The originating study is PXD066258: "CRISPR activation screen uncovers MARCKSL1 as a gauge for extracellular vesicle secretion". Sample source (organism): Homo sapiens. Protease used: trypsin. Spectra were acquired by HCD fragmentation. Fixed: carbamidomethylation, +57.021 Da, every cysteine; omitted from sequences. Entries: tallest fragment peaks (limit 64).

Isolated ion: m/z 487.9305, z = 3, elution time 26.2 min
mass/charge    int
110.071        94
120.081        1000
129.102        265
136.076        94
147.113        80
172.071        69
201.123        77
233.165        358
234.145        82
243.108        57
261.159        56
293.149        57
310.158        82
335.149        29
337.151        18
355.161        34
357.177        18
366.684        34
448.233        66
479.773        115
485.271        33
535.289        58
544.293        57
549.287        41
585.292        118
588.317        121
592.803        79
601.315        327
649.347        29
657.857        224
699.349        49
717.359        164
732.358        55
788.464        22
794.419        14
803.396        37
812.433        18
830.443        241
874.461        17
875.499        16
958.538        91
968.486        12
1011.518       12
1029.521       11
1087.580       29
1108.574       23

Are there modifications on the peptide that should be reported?
Yes, the peptide carries biotinylation on K8.

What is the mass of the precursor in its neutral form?
Taking the proton mass 1.00728 off the m/z and then multiplying by 3 gives 1460.770 Da.

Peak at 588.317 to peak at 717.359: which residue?
A residue mass of 129.043, that of glutamate (E), matches the observed gap of 129.042.

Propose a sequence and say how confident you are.
FLNEKLEK[Biotin]SK, 0.90

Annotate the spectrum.
120.081 (Imm-F) | 129.102 (y1-H2O) | 147.113 (y1) | 233.165 (a2) | 234.145 (y2) | 261.159 (b2) | 357.177 (int(LNE)) | 479.773 (y6(2+)) | 485.271 (int(LNEK)) | 535.289 (y7-H2O(2+)) | 544.293 (y7(2+)) | 588.317 (y3) | 592.803 (y8-NH3(2+)) | 601.315 (y8(2+)) | 657.857 (y9(2+)) | 699.349 (y4-H2O) | 717.359 (y4) | 812.433 (y5-H2O) | 830.443 (y5) | 874.461 (b7) | 958.538 (y6) | 1087.580 (y7)

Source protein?
Activating signal cointegrator 1 complex subunit 3 (ASCC3, Q8N3C0), residues 53 to 62.

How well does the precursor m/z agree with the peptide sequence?
The deviation from the calculated m/z of 487.9305 is 0.0 ppm.